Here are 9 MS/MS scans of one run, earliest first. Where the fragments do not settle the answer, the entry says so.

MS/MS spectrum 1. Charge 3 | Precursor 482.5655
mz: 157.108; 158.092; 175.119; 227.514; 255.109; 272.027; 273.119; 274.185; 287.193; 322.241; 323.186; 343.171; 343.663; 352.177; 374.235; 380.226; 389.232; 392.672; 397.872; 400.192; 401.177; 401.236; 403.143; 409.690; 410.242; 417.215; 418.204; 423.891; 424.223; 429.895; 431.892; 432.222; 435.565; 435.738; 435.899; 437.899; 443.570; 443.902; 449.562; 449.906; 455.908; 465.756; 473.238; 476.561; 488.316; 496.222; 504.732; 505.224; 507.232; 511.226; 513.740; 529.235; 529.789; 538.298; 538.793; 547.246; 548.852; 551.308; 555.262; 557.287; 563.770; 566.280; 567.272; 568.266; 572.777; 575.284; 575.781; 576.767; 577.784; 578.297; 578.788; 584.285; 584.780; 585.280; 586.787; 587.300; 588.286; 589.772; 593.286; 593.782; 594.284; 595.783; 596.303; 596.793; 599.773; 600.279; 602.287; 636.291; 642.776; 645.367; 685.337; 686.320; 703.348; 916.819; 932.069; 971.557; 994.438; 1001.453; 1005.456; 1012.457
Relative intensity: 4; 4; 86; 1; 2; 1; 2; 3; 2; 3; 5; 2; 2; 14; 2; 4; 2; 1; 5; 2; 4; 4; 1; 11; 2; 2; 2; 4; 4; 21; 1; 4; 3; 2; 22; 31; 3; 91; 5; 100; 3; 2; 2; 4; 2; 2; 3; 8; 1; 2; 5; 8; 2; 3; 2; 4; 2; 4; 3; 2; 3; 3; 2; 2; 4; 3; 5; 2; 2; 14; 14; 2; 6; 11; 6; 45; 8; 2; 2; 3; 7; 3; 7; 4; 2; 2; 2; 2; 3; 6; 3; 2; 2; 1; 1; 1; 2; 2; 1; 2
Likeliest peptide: (+304.21)-S(+79.97)RDREQDR
Confidence in the match: 0.99
Ion assignments: y(1)+ at 175.119, y(3)+ at 418.204, y(4)+ at 547.246, y(5)+ at 703.348, y(5)++ at 352.177, y(6)++ at 409.690, b(7)++ at 636.291, y(1)-H2O+ at 157.108, y(1)-NH3+ at 158.092, y(2)-NH3+ at 273.119, y(3)-H2O+ at 400.192, y(3)-NH3+ at 401.177, y(4)-H2O+ at 529.235, y(5)-H2O+ at 685.337, y(5)-NH3+ at 686.320, y(5)-H2O++ at 343.171, y(5)-NH3++ at 343.663, b(3)-H3PO4+ at 645.367, b(3)-H3PO4++ at 323.186, b(4)-H3PO4++ at 401.236, b(5)-H3PO4++ at 465.756, b(6)-H3PO4++ at 529.789, b(7)-H3PO4++ at 587.300, p-H3PO4+++ at 449.906, p-H2O+++ at 476.561

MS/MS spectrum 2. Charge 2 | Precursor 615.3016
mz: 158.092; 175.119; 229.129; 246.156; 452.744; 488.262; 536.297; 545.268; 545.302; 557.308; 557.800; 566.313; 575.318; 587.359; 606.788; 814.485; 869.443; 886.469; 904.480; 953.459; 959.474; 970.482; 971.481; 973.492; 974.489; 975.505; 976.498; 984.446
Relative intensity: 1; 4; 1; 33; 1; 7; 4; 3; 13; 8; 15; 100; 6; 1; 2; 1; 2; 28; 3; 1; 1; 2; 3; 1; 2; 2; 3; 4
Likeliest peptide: (+304.21)-GS(+79.97)RPSDAR
Confidence in the match: 0.90
Ion assignments: y(1)+ at 175.119, y(2)+ at 246.156, y(5)+ at 545.268, b(6)+ at 984.446, y(1)-NH3+ at 158.092, y(2)-NH3+ at 229.129, b(3)-H3PO4+ at 587.359, b(6)-H3PO4+ at 886.469, p-H3PO4++ at 566.313, p-NH3++ at 606.788

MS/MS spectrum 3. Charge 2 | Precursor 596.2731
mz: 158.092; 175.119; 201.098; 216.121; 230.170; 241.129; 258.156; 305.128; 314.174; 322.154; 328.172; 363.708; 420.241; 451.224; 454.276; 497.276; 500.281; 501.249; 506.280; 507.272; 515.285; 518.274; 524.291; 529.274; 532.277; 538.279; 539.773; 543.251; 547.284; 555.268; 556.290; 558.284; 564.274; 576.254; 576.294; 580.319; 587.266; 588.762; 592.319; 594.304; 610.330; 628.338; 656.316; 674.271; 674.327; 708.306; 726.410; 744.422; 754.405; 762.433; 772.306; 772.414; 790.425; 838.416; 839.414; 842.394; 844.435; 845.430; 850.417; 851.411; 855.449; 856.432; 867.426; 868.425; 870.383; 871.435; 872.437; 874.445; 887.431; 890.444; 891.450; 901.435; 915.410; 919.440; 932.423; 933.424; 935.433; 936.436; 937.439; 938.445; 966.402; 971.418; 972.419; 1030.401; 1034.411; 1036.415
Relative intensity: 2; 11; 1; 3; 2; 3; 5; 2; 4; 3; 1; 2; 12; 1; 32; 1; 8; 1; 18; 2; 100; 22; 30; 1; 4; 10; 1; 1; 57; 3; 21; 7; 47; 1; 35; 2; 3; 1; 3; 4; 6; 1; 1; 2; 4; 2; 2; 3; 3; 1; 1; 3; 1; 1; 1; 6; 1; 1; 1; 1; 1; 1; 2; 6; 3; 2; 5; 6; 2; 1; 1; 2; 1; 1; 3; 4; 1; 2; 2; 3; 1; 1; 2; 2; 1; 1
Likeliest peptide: (+304.21)-DSS(+79.97)PVM(+15.99)R
Confidence in the match: 0.98
Ion assignments: y(1)+ at 175.119, y(2)+ at 322.154, y(4)+ at 518.274, y(6)+ at 772.306, b(1)+ at 420.241, b(2)+ at 507.272, b(3)+ at 674.271, b(5)+ at 870.383, y(1)-NH3+ at 158.092, y(2)-CH4SO+ at 258.156, y(2)-NH3+ at 305.128, y(4)-CH4SO+ at 454.276, y(4)-NH3+ at 501.249, y(6)-H3PO4+ at 674.327, y(6)-CH4SO+ at 708.306, b(3)-H3PO4+ at 576.294, b(5)-H3PO4+ at 772.414, a(5)+ at 842.394, p-H3PO4++ at 547.284, p-CH4SO++ at 564.274, p-H2O++ at 587.266

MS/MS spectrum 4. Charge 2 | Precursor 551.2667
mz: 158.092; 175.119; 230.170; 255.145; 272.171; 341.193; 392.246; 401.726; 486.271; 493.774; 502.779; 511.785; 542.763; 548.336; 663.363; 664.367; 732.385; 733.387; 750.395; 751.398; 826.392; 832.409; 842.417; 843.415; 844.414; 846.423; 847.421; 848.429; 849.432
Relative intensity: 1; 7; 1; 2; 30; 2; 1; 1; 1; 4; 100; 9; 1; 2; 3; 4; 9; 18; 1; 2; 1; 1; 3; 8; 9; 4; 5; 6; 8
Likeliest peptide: (+304.21)-SGVDS(+79.97)PR
Confidence in the match: 0.99
Ion assignments: y(1)+ at 175.119, y(2)+ at 272.171, b(1)+ at 392.246, b(3)+ at 548.336, b(4)+ at 663.363, y(1)-NH3+ at 158.092, y(2)-NH3+ at 255.145, y(3)-H3PO4+ at 341.193, b(5)-H3PO4+ at 732.385

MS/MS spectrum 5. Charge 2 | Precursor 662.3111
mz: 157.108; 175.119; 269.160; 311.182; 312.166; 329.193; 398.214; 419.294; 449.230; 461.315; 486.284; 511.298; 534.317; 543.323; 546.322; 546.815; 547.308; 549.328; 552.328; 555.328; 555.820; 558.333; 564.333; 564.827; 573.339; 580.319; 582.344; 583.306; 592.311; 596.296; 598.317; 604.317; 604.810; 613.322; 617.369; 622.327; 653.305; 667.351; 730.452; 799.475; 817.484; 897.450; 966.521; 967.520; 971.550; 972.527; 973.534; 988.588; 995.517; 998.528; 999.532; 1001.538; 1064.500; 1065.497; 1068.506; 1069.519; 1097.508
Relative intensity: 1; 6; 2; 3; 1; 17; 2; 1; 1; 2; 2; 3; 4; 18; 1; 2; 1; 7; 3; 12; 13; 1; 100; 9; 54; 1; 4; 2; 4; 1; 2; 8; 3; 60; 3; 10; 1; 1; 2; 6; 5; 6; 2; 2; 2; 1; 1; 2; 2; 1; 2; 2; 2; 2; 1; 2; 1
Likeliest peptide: (+304.21)-RSS(+79.97)LS(+79.97)PGR
Confidence in the match: 0.50
Not ruled out: (+304.21)-RS(+79.97)SLS(+79.97)PGR, 0.50
Same sequence; the site is what is uncertain.
Ion assignments for the leading candidate: y(1)+ at 175.119, y(3)+ at 329.193, b(1)+ at 461.315, y(1)-H2O+ at 157.108, y(3)-H2O+ at 311.182, y(3)-NH3+ at 312.166, y(4)-H3PO4+ at 398.214, y(5)-H3PO4+ at 511.298, b(3)-H3PO4+ at 617.369, b(4)-H3PO4+ at 730.452, b(5)-H3PO4+ at 897.450, b(5)-H3PO4++ at 449.230, p-H3PO4++ at 613.322, p-H2O++ at 653.305

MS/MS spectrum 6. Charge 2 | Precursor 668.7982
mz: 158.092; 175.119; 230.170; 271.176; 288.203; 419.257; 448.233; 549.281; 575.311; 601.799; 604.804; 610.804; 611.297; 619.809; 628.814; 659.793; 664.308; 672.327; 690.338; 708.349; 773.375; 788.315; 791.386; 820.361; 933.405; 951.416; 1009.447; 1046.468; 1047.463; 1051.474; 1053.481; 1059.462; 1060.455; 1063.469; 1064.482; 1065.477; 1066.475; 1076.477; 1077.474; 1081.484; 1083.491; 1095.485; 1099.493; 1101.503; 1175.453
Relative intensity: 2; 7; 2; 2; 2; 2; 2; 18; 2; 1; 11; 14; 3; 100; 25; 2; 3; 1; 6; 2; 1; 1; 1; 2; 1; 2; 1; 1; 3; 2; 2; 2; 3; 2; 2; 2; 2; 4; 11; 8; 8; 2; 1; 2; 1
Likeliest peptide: (+304.21)-NS(+79.97)SDTC(+57.02)LR
Confidence in the match: 0.55
Not ruled out: (+304.21)-NSS(+79.97)DTC(+57.02)LR, 0.45
Same sequence; the site is what is uncertain.
Ion assignments for the leading candidate: y(1)+ at 175.119, y(2)+ at 288.203, y(3)+ at 448.233, y(4)+ at 549.281, y(5)+ at 664.308, b(1)+ at 419.257, b(4)+ at 788.315, y(1)-NH3+ at 158.092, y(2)-NH3+ at 271.176, y(7)-H3PO4+ at 820.361, b(3)-H3PO4+ at 575.311, b(4)-H3PO4+ at 690.338, b(5)-H3PO4+ at 791.386, b(6)-H3PO4+ at 951.416, p-H3PO4++ at 619.809, p-H2O++ at 659.793

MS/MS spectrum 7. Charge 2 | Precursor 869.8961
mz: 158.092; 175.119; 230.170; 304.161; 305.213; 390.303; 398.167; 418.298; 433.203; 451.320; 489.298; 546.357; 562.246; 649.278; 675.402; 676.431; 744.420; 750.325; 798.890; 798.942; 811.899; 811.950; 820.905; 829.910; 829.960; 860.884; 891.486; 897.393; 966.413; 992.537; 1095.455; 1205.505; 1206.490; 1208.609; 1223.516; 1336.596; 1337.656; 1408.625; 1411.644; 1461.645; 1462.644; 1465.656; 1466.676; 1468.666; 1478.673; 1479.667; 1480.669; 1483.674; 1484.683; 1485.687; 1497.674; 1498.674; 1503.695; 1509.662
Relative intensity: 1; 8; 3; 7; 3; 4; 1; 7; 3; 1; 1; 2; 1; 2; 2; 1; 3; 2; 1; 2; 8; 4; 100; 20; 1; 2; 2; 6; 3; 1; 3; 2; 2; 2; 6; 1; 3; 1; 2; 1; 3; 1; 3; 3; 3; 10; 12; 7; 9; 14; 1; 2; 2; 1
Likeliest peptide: (+304.21)-IQES(+79.97)FTSEEER
Confidence in the match: 0.99
Ion assignments: y(1)+ at 175.119, y(2)+ at 304.161, y(3)+ at 433.203, y(4)+ at 562.246, y(5)+ at 649.278, y(6)+ at 750.325, y(7)+ at 897.393, b(1)+ at 418.298, b(2)+ at 546.357, b(3)+ at 675.402, y(1)-NH3+ at 158.092, y(8)-H3PO4+ at 966.413, y(9)-H3PO4+ at 1095.455, y(10)-H3PO4+ at 1223.516, b(4)-H3PO4+ at 744.420, b(5)-H3PO4+ at 891.486, b(6)-H3PO4+ at 992.537, b(8)-H3PO4+ at 1208.609, b(9)-H3PO4+ at 1337.656, a(1)+ at 390.303, p-H3PO4++ at 820.905, p-H2O++ at 860.884, cleaved tag at 305.213

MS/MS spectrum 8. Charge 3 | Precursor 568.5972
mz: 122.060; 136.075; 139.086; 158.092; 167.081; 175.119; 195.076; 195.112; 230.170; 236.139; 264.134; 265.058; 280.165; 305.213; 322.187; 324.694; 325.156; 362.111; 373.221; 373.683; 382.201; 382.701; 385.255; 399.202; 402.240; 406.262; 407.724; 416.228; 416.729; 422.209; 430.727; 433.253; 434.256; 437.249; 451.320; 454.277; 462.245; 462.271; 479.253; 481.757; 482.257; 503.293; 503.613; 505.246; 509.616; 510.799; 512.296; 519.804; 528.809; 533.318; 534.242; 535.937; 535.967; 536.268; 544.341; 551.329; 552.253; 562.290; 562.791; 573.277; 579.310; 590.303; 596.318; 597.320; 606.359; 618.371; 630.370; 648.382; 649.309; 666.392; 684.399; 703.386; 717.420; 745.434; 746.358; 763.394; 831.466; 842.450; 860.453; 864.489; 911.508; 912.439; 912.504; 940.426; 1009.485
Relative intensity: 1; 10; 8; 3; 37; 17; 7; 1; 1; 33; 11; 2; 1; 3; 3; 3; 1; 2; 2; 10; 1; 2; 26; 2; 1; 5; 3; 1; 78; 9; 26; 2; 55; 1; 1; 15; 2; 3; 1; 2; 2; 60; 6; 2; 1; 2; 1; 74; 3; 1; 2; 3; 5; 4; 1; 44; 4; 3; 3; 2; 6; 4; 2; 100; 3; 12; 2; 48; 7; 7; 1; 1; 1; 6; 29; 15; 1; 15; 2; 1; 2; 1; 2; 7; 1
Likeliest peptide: (+304.21)-EYPS(+79.97)PPPS(+79.97)PLR
Confidence in the match: 0.99
Ion assignments: y(1)+ at 175.119, y(3)+ at 385.255, y(4)+ at 552.253, y(5)+ at 649.309, y(5)++ at 325.156, y(6)+ at 746.358, y(6)++ at 373.683, y(7)++ at 422.209, b(1)+ at 434.256, b(2)+ at 597.320, y(1)-NH3+ at 158.092, y(4)-H3PO4+ at 454.277, y(4)-H2O+ at 534.242, y(5)-H3PO4+ at 551.329, y(6)-H3PO4+ at 648.382, y(6)-H3PO4++ at 324.694, y(7)-H3PO4+ at 745.434, y(7)-H3PO4++ at 373.221, y(8)-H3PO4+ at 912.439, y(9)-H3PO4+ at 1009.485, y(9)-H3PO4++ at 505.246, b(2)-H2O+ at 579.310, b(4)-H3PO4+ at 763.394, b(5)-H3PO4+ at 860.453, a(1)+ at 406.262, p-H3PO4+++ at 535.937, internal PP at 195.112, internal PS(+79.97) at 265.058, internal PS(+79.97)P at 362.111, imm. Y at 136.075, cleaved tag at 305.213, p-H3PO4+++ isotope at 536.268

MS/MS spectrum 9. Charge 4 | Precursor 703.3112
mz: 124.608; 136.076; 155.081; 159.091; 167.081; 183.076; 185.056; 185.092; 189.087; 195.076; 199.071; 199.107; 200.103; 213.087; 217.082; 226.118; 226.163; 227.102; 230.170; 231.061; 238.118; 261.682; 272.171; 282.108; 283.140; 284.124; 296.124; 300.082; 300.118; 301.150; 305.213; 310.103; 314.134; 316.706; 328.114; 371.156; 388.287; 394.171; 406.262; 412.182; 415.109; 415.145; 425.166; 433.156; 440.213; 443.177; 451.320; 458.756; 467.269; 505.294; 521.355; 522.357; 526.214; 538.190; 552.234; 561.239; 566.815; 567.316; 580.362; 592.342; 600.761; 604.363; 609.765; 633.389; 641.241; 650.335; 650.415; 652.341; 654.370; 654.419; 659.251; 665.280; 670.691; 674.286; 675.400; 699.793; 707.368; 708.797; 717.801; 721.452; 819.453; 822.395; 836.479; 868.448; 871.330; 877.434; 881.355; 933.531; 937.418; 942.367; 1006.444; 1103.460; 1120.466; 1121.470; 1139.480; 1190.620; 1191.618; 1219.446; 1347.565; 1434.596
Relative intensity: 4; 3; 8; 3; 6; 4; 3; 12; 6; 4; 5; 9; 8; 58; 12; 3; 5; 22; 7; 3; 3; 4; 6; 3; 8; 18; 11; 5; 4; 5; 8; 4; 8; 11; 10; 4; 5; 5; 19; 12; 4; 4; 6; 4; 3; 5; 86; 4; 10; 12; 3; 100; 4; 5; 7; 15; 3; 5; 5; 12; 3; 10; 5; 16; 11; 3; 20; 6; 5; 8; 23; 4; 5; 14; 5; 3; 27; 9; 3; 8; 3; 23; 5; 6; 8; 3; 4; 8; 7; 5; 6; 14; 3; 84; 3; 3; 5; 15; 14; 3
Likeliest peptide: (+304.21)-TWDDDS(+79.97)DPESETDPDAQAK(+304.21)
Confidence in the match: 0.99
Ion assignments: y(1)+ at 451.320, y(1)++ at 226.163, y(2)+ at 522.357, y(2)++ at 261.682, y(3)+ at 650.415, y(4)+ at 721.452, y(5)+ at 836.479, y(6)+ at 933.531, y(6)++ at 467.269, b(1)+ at 406.262, b(2)+ at 592.342, b(3)+ at 707.368, b(4)+ at 822.395, b(5)+ at 937.418, b(7)+ at 1219.446, y(3)-NH3+ at 633.389, y(5)-NH3+ at 819.453, y(6)-NH3++ at 458.756, b(6)-H3PO4+ at 1006.444, b(7)-H3PO4+ at 1121.470, b(9)-H3PO4+ at 1347.565, b(10)-H3PO4+ at 1434.596, internal DP-CO at 185.092, internal ES-CO at 189.087, internal ES-H2O at 199.071, internal PE-CO at 199.107, internal AQ at 200.103, internal DP at 213.087, internal ES at 217.082, internal PE at 227.102, internal DD at 231.061, internal PDA at 284.124, internal PES-H2O at 296.124, internal PES at 314.134, internal DPD at 328.114, internal PDAQ at 412.182, internal SETD at 433.156, internal PESE at 443.177, internal PESETD at 659.251, imm. W at 159.091, cleaved tag at 305.213

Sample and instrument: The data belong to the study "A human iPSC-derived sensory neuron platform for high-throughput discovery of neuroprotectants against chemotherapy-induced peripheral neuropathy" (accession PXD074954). The sample comes from Homo sapiens. Sample conditions: run type: fraction series; extract: Fe-NTA phosphopeptide enrichment; fraction: 7. The protease here was trypsin. How were the spectra acquired? On Orbitrap Ascend, using HCD.